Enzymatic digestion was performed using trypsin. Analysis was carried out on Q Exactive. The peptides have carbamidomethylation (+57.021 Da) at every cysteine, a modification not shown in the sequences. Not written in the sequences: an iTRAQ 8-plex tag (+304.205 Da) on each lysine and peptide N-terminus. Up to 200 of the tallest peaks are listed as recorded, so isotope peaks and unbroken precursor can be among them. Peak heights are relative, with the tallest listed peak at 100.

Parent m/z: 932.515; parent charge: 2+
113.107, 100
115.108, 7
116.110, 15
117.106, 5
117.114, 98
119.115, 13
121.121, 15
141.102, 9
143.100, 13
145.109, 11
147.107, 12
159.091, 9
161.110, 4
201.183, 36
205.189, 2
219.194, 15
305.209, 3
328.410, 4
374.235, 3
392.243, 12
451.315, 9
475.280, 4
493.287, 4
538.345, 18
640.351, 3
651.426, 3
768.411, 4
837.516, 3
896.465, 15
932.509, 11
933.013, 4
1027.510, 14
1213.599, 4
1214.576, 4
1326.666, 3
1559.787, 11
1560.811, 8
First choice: STFQQMWISK [99%]
PTMs: only the fixed ones | Molecular formula: C71[13C]14H134N20[15N]2O22S | Backbone bonds with an ion: 9 of 9 | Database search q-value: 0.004 | Precursor neutral mass: 1863.015 Da | Specificity: one end was not made by the enzyme | Order not fixed by the main ion series: none
Fragment annotation:
113.107: reporter
115.108: reporter
116.110: reporter
117.106: reporter
117.114: reporter
119.115: reporter
121.121: reporter
159.091: immonium W
305.209: intact tag
392.243: b1
451.315: y1
475.280: b2-H2O
493.287: b2
538.345: y2
640.351: b3
651.426: y3
768.411: b4
837.516: y4
896.465: b5
932.509: precursor^2
933.013: precursor^2 M+1
1027.510: b6
1213.599: b7
1326.666: b8